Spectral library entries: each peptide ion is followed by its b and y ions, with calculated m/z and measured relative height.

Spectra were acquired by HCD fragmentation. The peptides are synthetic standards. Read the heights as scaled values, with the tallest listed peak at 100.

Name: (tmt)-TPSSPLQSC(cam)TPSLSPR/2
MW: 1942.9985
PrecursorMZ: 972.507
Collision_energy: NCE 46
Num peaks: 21
175.12 47 y1+
272.17 45 y2+
331.22 100 b1+
359.20 17 y3+
428.27 2 b2+
472.29 11 y4+
515.30 22 b3+
559.32 5 y5+
602.33 52 b4+
656.37 40 y6+
699.39 2 b5+
757.42 8 y7+
812.47 18 b6+
917.45 7 y8+
940.53 6 b7+
1004.48 12 y9+
1027.56 3 b8+
1132.54 6 y10+
1245.63 4 y11+
1342.68 6 y12+
1613.80 3 y15+

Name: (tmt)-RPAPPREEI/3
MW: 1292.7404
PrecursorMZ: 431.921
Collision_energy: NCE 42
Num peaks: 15
132.10 30 y1+
193.64 52 b1++
242.17 12 b2++
277.68 85 b3++
326.21 88 b4++
370.70 14 y6++
374.74 23 b5++
386.27 21 b1+
546.29 14 y4+
554.36 12 b3+
643.34 100 y5+
740.39 70 y6+
748.47 5 b5+
811.43 11 y7+
908.48 40 y8+

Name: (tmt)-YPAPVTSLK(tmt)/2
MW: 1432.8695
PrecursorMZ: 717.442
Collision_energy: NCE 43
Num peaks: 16
376.28 67 y1+
393.23 100 b1+
437.28 2 y6++
489.36 21 y2+
490.29 16 b2+
521.33 2 y8++
561.32 20 b3+
576.39 26 y3+
658.38 1 b4+
677.44 34 y4+
757.44 3 b5+
776.51 7 y5+
858.49 2 b6+
873.56 28 y6+
944.60 6 y7+
1041.65 15 y8+

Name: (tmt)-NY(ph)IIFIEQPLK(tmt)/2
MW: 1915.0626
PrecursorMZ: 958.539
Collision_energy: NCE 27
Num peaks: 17
344.21 8 b1+
376.28 63 y1+
489.36 4 y2+
586.41 100 y3+
587.24 12 b2+
700.33 27 b3+
714.47 36 y4+
813.41 47 b4+
843.51 43 y5+
956.60 23 y6+
1073.56 36 b6+
1103.67 28 y7+
1202.61 25 b7+
1216.75 14 y8+
1329.83 7 y9+
1330.66 37 b8+
1540.80 11 b10+